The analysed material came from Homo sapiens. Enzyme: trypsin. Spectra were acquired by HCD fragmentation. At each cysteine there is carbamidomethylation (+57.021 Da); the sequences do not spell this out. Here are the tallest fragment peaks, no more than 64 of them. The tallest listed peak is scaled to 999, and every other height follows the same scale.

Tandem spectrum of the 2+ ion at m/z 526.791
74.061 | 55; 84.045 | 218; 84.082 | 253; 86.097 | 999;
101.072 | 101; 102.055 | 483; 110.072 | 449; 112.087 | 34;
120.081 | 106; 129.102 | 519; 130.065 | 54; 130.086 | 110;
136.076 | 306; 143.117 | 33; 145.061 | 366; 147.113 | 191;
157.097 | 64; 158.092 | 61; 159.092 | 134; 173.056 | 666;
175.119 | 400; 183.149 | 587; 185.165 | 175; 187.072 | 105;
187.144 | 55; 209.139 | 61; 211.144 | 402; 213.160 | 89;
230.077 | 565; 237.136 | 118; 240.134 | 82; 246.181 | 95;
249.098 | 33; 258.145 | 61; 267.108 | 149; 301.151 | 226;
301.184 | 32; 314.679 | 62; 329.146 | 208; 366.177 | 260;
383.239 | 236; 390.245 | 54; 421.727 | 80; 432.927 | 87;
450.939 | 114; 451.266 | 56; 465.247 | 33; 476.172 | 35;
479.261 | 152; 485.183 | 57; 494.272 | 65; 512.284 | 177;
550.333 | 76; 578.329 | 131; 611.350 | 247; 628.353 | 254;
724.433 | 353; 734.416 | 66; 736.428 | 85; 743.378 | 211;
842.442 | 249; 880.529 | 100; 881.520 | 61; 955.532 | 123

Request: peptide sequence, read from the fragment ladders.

The precursor sits at m/z 526.791 with charge 2+, so the neutral mass is 1051.567 Da.

y-ion ladder, read starting at the C-terminus, from H2O plus a proton (19.018):
y1 147.113: +128.095 = K
y2 246.181: +99.068 = V
y3 383.239: +137.058 = H
y4 512.284: +129.045 = E
y5 611.350: +99.066 = V
y6 724.433: +113.083 = L/I
y 880.529: +156.096 = possibly R, or G + V
Gap between the last y ion and the whole peptide (MH+): 172.05 = possibly D + G

For the b series, read from the N-terminus and start from a proton (1.007):
b 173.056: +172.049 = possibly D + G
b 230.077: +57.021 = G
b 329.146: +99.069 = V

Putting the steps together: [gap 172.049]GVLVEHVK. This is not a full sequence. Mass does not tell L from I, so L stands for either.

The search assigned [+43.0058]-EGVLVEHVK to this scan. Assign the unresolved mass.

Gap 172.049 -> [+43.0058]-E (172.048)
Its calculated mass is 1051.566 Da, and the precursor gives 1051.567.

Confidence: 99%
Fragment matches: imm(E-H2O) (84.05) | imm(K-NH3) (84.08) | imm(L/I) (86.10) | imm(E) (102.06) | imm(H) (110.07) | y_1-H2O (129.10) | y_1-NH3 (130.09) | a_1 (145.06) | y_1 (147.11) | internal GV (157.10) | b_1 (173.06) | internal VL-CO (185.17) | internal HV-CO (209.14) | internal VL (213.16) | b_2 (230.08) | internal HV (237.14) | y_2 (246.18) | internal EH-H2O (249.10) | internal EH (267.11) | a_3 (301.15) | b_3 (329.15) | internal VEH (366.18) | y_3 (383.24) | internal VEHV (465.25) | internal LVEH (479.26) | y_4-H2O (494.27) | y_4 (512.28) | y_5 (611.35) | y_6 (724.43) | y_8 (880.53)